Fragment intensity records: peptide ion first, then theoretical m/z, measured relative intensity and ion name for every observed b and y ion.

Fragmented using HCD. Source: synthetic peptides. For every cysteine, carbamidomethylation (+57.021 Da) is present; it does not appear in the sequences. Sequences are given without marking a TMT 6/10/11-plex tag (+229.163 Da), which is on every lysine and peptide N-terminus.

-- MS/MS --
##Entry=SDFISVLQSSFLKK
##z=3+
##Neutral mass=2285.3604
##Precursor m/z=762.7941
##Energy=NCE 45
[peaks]
picco 317.202: 14 <b1>
picco 376.276: 52 <y1>
picco 423.812: 3 <y3++>
picco 432.229: 100 <b2>
picco 497.347: 3 <y4++>
picco 540.863: 4 <y5++>
picco 579.298: 77 <b3>
picco 584.379: 3 <y6++>
picco 648.408: 4 <y7++>
picco 692.382: 45 <b4>
picco 704.950: 3 <y8++>
picco 733.534: 19 <y2>
picco 779.414: 72 <b5>
picco 846.618: 12 <y3>
picco 878.482: 30 <b6>
picco 991.566: 16 <b7>
picco 993.686: 5 <y4>
picco 1080.718: 10 <y5>
picco 1119.625: 6 <b8>
picco 1167.750: 12 <y6>
picco 1206.657: 3 <b9>
picco 1295.809: 7 <y7>
picco 1408.893: 4 <y8>
picco 1594.993: 2 <y10>

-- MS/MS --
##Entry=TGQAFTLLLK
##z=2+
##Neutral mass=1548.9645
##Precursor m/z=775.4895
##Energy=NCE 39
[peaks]
picco 331.218: 37 <b1>
picco 376.276: 100 <y1>
picco 388.239: 22 <b2>
picco 489.360: 60 <y2>
picco 516.298: 60 <b3>
picco 587.335: 49 <b4>
picco 602.444: 44 <y3>
picco 715.528: 24 <y4>
picco 734.403: 38 <b5>
picco 816.576: 28 <y5>
picco 835.451: 50 <b6>
picco 948.535: 45 <b7>
picco 963.644: 19 <y6>
picco 1034.681: 16 <y7>
picco 1061.619: 39 <b8>
picco 1162.740: 4 <y8>
picco 1174.703: 17 <b9>
picco 1219.761: 13 <y9>

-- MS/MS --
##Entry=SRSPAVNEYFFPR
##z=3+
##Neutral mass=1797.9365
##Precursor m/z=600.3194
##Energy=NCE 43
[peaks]
picco 175.119: 36 <y1>
picco 210.124: 2 <y3++>
picco 237.155: 36 <b2++>
picco 272.172: 35 <y2>
picco 280.671: 9 <b3++>
picco 317.202: 6 <b1>
picco 329.198: 3 <b4++>
picco 364.716: 19 <b5++>
picco 414.250: 12 <b6++>
picco 419.240: 19 <y3>
picco 471.272: 41 <b7++>
picco 473.303: 5 <b2>
picco 535.793: 100 <b8++>
picco 560.335: 2 <b3>
picco 566.309: 32 <y4>
picco 617.325: 37 <b9++>
picco 657.388: 2 <b4>
picco 690.859: 8 <b10++>
picco 728.425: 8 <b5>
picco 729.372: 28 <y5>
picco 764.393: 1 <b11++>
picco 812.920: 3 <b12++>
picco 827.494: 3 <b6>
picco 858.414: 10 <y6>
picco 941.537: 3 <b7>
picco 972.457: 17 <y7>
picco 1070.579: 9 <b8>
picco 1142.563: 2 <y9>
picco 1233.642: 3 <b9>
picco 1239.616: 8 <y10>
picco 1326.648: 3 <y11>

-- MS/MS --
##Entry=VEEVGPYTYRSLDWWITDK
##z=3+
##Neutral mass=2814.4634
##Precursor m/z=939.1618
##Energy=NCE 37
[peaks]
picco 329.239: 29 <b1>
picco 376.276: 100 <y1>
picco 458.281: 26 <b2>
picco 491.303: 18 <y2>
picco 587.324: 45 <b3>
picco 592.350: 44 <y3>
picco 686.392: 24 <b4>
picco 705.434: 26 <y4>
picco 712.375: 10 <b10++>
picco 743.414: 30 <b5>
picco 755.891: 2 <b11++>
picco 812.433: 4 <b12++>
picco 840.466: 4 <b6>
picco 869.946: 99 <b13++>
picco 891.514: 15 <y5>
picco 906.978: 3 <y12++>
picco 962.986: 4 <b14++>
picco 1037.036: 4 <y14++>
picco 1056.025: 9 <b15++>
picco 1065.547: 10 <y15++>
picco 1077.593: 36 <y6>
picco 1104.578: 6 <b8>
picco 1112.568: 4 <b16++>
picco 1179.602: 4 <y17++>
picco 1192.620: 4 <y7>
picco 1220.605: 7 <b18++>
picco 1244.123: 5 <y18++>
picco 1267.641: 2 <b9>
picco 1392.736: 3 <y9>

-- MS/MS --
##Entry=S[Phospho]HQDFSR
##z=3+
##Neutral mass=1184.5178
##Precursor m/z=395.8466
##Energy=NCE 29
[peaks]
picco 175.119: 58 <y1>
picco 262.151: 39 <y2>
picco 267.617: 21 <b2++>
picco 389.160: 10 <b4++>
picco 409.219: 86 <y3>
picco 524.246: 100 <y4>
picco 534.227: 14 <b2>
picco 652.305: 36 <y5>

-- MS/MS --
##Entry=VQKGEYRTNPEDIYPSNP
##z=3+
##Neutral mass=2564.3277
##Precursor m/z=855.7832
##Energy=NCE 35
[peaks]
picco 116.071: 22 <y1>
picco 230.114: 8 <y2>
picco 317.146: 3 <y3>
picco 329.239: 5 <b1>
picco 414.198: 12 <y4>
picco 457.297: 2 <b2>
picco 500.813: 3 <b5++>
picco 577.262: 2 <y5>
picco 660.395: 1 <b7++>
picco 710.919: 1 <b8++>
picco 767.941: 6 <b9++>
picco 876.397: 2 <y15++>
picco 880.988: 5 <b11++>
picco 938.502: 100 <b12++>
picco 995.044: 27 <b13++>
picco 1000.619: 3 <b5>
picco 1076.576: 24 <b14++>
picco 1125.102: 1 <b15++>
picco 1168.618: 3 <b16++>
picco 1225.639: 4 <b17++>

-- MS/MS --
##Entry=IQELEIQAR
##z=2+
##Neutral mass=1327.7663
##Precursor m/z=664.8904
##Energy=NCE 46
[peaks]
picco 175.119: 73 <y1>
picco 246.156: 16 <y2>
picco 343.254: 47 <b1>
picco 374.215: 11 <y3>
picco 471.313: 44 <b2>
picco 487.299: 35 <y4>
picco 600.355: 100 <b3>
picco 616.341: 8 <y5>
picco 713.440: 42 <b4>
picco 729.425: 16 <y6>
picco 842.482: 53 <b5>
picco 858.468: 5 <y7>
picco 955.566: 3 <b6>
picco 986.527: 8 <y8>